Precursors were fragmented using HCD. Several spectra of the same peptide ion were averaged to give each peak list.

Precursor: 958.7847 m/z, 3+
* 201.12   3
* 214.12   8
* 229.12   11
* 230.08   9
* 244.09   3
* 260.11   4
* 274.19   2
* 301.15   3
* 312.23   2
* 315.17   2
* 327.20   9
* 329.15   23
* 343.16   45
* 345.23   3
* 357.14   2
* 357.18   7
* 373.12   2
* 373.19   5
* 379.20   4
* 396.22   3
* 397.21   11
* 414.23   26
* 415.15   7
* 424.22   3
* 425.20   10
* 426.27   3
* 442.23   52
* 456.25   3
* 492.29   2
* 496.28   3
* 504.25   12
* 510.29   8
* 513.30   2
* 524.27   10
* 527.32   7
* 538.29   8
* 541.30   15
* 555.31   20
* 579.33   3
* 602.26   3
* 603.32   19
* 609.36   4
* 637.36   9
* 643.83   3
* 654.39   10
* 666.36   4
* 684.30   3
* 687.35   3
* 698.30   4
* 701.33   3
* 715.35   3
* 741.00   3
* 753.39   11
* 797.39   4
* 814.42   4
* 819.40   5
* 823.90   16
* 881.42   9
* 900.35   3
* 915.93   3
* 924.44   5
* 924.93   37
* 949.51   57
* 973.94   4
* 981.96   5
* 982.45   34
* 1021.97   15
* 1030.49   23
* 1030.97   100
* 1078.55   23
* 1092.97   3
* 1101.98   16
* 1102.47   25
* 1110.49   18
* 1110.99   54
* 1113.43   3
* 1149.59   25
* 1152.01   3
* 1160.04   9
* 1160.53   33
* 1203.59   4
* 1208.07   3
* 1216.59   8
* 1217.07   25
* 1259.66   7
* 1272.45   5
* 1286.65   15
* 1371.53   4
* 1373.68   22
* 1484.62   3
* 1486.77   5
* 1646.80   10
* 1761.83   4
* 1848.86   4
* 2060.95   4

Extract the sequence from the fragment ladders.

From precursor m/z 958.7847 and charge 3+, the neutral mass comes to 2873.332 Da.

y ladder from the C-terminus, baseline water + proton = 19.018:
y2 274.19: +255.17 = a gap, perhaps R + V
y3 345.23: +71.04 = A
y4 492.29: +147.06 = F
y5 579.33: +87.04 = S
y6 666.36: +87.03 = S
y7 753.39: +87.03 = S
y9 949.51: +196.12 = a gap, perhaps P + V
y10 1078.55: +129.04 = E
y11 1149.59: +71.04 = A
y12 1286.65: +137.06 = H
y13 1373.68: +87.03 = S
y14 1486.77: +113.09 = L/I
y ion 1646.80: +160.03 = a gap, perhaps C + G
y ion 1761.83: +115.03 = a gap consistent with D
y ion 1848.86: +87.03 = S
y ion 2060.95: +212.09 = a gap, perhaps D + P
Interval from the last y ion to the full peptide (MH+): 813.39 = residues not identified by this step

b series, N-terminal end first, starting from the mass of a proton (1.007):
b2 229.12: +228.11 = a gap, perhaps D + L/I, or E + V, or M + P
b3 343.16: +114.04 = N
b4 442.23: +99.07 = V
b5 555.31: +113.08 = L/I
b6 654.39: +99.08 = V
b ion 814.42: +160.03 = a gap, perhaps C + G

What the steps support is {228.11}NVLV{160.03}{212.09}S{115.03}{160.03}LSHAE{196.12}SSSFA{255.17}; they leave the rest open. L = Leu or Ile.

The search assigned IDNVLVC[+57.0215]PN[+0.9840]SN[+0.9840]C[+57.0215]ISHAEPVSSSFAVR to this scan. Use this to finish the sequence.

ID accounts for the 228.11 gap (calc. 228.111).
C[+57.0215] accounts for the 160.03 gap (calc. 160.031).
PN[+0.9840] accounts for the 212.09 gap (calc. 212.080).
N[+0.9840] accounts for the 115.03 gap (calc. 115.027).
C[+57.0215] accounts for the 160.03 gap (calc. 160.031).
PV accounts for the 196.12 gap (calc. 196.121).
VR accounts for the 255.17 gap (calc. 255.170).
The peptide's calculated mass is 2873.332 Da.

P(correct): 99%
Fragment annotation:
* 201.12 = a2
* 214.12 = internal NV
* 229.12 = b2
* 230.08 = internal DN
* 260.11 = internal VC[+57.0215]
* 274.19 = y2
* 312.23 = internal VLV
* 315.17 = a3
* 327.20 = internal NVL
* 329.15 = internal DNV
* 343.16 = b3
* 345.23 = y3
* 373.12 = internal C[+57.0215]PN[+0.9840]
* 373.19 = internal LVC[+57.0215]
* 397.21 = internal AEPV
* 414.23 = a4
* 415.15 = internal PN[+0.9840]SN[+0.9840]
* 424.22 = b4-H2O
* 425.20 = b4-NH3
* 426.27 = internal NVLV
* 442.23 = b4
* 492.29 = y4
* 527.32 = a5
* 538.29 = b5-NH3
* 555.31 = b5
* 579.33 = y5
* 637.36 = b6-NH3
* 643.83 = y12++
* 654.39 = b6
* 666.36 = y6
* 687.35 = y13++
* 753.39 = y7
* 797.39 = b7-NH3
* 814.42 = b7
* 823.90 = y15++
* 881.42 = y16++
* 915.93 = y17-H2O++
* 924.93 = y17++
* 949.51 = y9
* 973.94 = y18-NH3++
* 982.45 = y18++
* 1021.97 = y19-H2O++
* 1030.97 = y19++
* 1078.55 = y10
* 1101.98 = y20-H2O++
* 1102.47 = y20-NH3++
* 1110.99 = y20++
* 1149.59 = y11
* 1152.01 = y21-NH3++
* 1160.53 = y21++
* 1208.07 = y22-H2O++
* 1217.07 = y22++
* 1286.65 = y12
* 1373.68 = y13
* 1486.77 = y14
* 1646.80 = y15
* 1761.83 = y16
* 1848.86 = y17
* 2060.95 = y19